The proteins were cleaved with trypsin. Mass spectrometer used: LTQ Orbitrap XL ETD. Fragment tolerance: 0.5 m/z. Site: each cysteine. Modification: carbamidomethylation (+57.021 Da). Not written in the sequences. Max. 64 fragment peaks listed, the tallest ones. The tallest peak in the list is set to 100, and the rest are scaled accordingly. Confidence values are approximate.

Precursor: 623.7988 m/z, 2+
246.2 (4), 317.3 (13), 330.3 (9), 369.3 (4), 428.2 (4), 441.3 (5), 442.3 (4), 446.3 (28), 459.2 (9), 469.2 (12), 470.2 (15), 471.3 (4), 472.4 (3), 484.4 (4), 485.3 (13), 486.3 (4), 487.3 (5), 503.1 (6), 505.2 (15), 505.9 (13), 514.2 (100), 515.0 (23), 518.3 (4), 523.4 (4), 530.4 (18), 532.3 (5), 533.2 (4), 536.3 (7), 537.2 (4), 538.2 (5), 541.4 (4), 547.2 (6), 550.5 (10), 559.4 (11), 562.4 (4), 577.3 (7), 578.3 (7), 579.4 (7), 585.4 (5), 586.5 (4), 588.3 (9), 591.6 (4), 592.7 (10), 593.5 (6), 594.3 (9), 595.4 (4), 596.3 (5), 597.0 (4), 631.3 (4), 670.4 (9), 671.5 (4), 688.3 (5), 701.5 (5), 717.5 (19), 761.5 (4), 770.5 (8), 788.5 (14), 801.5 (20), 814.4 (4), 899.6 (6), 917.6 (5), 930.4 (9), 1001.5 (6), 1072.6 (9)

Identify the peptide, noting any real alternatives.
[Acetyl]-SAEEATGLEAAR, 99%

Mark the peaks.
{"246.2": "y2+", "317.3": "y3+", "330.3": "b3+", "441.3": "b4-H2O+", "446.3": "y4+", "459.2": "b4+", "530.4": "b5+", "541.4": "y5-H2O+", "550.5": "y11-H2O++", "559.4": "y5+", "631.3": "b6+", "670.4": "b7-H2O+", "671.5": "b7-H2O+ 13C", "688.3": "b7+", "717.5": "y7+", "770.5": "y8-H2O+", "788.5": "y8+", "801.5": "b8+", "899.6": "y9-H2O+", "917.6": "y9+", "930.4": "b9+", "1001.5": "b10+", "1072.6": "b11+"}

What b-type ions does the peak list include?
b3, b4, b5, b6, b7, b8, b9, b10 and b11.

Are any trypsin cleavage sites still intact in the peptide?
Zero.